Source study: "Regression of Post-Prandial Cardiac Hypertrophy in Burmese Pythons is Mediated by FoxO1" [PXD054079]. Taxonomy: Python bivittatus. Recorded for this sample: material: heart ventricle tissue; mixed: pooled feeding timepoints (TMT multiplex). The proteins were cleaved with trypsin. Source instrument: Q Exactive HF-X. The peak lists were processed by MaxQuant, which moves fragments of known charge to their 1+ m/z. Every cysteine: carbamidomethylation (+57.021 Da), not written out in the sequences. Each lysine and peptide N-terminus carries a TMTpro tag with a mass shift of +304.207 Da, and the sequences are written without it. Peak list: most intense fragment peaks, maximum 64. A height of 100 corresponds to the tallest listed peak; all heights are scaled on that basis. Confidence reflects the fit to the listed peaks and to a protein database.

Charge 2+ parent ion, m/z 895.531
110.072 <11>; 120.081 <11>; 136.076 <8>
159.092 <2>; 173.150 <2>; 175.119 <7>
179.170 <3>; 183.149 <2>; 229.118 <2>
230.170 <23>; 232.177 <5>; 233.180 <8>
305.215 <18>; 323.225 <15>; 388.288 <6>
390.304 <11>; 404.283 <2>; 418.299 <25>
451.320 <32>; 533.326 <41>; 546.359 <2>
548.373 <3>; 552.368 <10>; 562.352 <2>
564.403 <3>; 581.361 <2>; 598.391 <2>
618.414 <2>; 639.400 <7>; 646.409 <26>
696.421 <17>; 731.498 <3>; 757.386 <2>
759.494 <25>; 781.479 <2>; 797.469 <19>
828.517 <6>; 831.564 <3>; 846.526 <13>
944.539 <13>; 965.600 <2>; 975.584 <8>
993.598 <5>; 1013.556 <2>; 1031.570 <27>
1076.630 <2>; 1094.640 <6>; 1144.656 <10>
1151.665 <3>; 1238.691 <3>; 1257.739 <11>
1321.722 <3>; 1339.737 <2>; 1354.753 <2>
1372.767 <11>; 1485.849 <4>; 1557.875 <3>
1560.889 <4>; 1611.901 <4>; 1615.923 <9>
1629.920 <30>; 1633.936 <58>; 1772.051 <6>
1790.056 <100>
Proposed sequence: IDLLSFTGSTK (secure, 99%)
Mods: only the fixed ones; Elemental formula: C69[13C]14H138N14[15N]4O24; Calculated monoisotopic mass: 1789.0482 Da; Intensity explained: 67%; Bonds covered: 10 of 10; Neutral mass: 1789.047 Da; Residues whose order the peaks leave open: none
Marked peaks: 120.08 immonium F | 229.12 internal DL | 305.22 intact tag | 390.30 a1 | 418.30 b1 | 451.32 y1 | 533.33 b2 | 552.37 y2 | 618.41 a3 | 639.40 y3 | 646.41 b3 | 696.42 y4 | 731.50 a4 | 759.49 b4 | 797.47 y5 | 828.52 b5-H2O | 846.53 b5 | 944.54 y6 | 965.60 a6 | 975.58 b6-H2O | 993.60 b6 | 1013.56 y7-H2O | 1031.57 y7 | 1076.63 b7-H2O | 1094.64 b7 | 1144.66 y8 | 1151.67 b8 | 1238.69 b9 | 1257.74 y9 | 1321.72 b10-H2O | 1339.74 b10 | 1354.75 y10-H2O | 1372.77 y10 | 1790.06 p